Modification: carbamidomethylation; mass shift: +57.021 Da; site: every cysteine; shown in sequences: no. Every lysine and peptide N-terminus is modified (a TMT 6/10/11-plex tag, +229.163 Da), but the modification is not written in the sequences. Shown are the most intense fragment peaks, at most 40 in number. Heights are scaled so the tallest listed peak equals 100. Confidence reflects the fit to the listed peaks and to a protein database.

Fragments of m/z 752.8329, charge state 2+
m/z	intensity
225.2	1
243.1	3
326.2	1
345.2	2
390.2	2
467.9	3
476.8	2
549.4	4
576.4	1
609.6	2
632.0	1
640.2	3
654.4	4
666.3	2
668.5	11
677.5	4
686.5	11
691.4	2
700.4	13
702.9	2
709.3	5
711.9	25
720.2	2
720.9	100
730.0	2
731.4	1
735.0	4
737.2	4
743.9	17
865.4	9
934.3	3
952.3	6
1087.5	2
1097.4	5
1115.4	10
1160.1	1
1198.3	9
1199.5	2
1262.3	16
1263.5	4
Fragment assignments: 243.1: y2 +HS, 390.2: y3 +M(ox), 640.2: y5 +SY, 345.2: b1 +D, 666.3: b4 +YTG, 737.2: b5 +A, 865.4: b6 +Q, 952.3: b7 +S, 1115.4: b8 +Y, 1262.3: b9 +M(ox), 700.4: b10^2 +H, 934.3: b7-H2O, 1097.4: b8-H2O, 709.3: a5, 1087.5: a8, 743.9: parent-H2O^2, 1263.5: b9 M+1
Proposed peptides:
  DYTGAQSYM(ox)HS: high
Elemental formula: C61[13C]4H94N15[15N]O23S; Bond coverage: 8 of 10; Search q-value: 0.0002; Protein match: Isoform 3 of Myelin protein zero-like protein 1 (MPZL1, O95297-3); Stretches of unproven order: Y2-G4

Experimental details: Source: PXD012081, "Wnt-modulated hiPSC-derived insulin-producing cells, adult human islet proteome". The sample derives from Homo sapiens. Sample details: run type: fraction series; material: hiPSC-derived pancreatic endocrine cells and adult pancreatic islets (mixed in TMT pool); extract: basic pH reversed-phase peptide fraction. Digestion of the proteins employed trypsin. The spectra come from Orbitrap Fusion, and fragmentation was by CID. MS2 resolution: low (0.5 m/z tolerance).